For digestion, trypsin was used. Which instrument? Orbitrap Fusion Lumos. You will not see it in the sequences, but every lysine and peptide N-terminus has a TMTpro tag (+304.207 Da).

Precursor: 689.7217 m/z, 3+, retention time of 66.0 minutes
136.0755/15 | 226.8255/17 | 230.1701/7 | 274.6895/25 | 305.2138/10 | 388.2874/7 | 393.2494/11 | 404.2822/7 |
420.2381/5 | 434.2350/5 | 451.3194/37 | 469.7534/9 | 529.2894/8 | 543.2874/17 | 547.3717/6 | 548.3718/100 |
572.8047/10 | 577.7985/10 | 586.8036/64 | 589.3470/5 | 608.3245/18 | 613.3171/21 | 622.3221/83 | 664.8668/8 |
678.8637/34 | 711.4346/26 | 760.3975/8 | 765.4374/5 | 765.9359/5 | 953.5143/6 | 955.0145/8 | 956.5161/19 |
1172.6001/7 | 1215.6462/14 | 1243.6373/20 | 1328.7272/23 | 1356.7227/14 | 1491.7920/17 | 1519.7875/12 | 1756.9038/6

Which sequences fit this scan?
RYNEAFSAIYPK, 99%

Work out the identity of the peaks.
451.3194,y1 +K
548.3718,y2 +P
274.6895,y2^2+
711.4346,y3 +Y
434.2350,b4^2+
469.7534,b5^2+ +A
543.2874,b6^2+ +F
1172.6001,b7 +S
586.8036,b7^2+
1243.6373,b8 +A
622.3221,b8^2+
1356.7227,b9 +I
678.8637,b9^2+
1519.7875,b10 +Y
760.3975,b10^2+
577.7985,b7-18^2+
613.3171,b8-18^2+
1215.6462,a8
1328.7272,a9
1491.7920,a10
136.0755,Y immonium
305.2138,intact tag

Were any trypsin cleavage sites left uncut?
After R1; 1 in total.

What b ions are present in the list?
b4, b5, b6, b7, b8, b9 and b10.

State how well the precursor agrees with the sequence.
That is an error of -0.6 ppm, since the calculated m/z is 689.7221.

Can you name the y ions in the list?
y1, y2 and y3.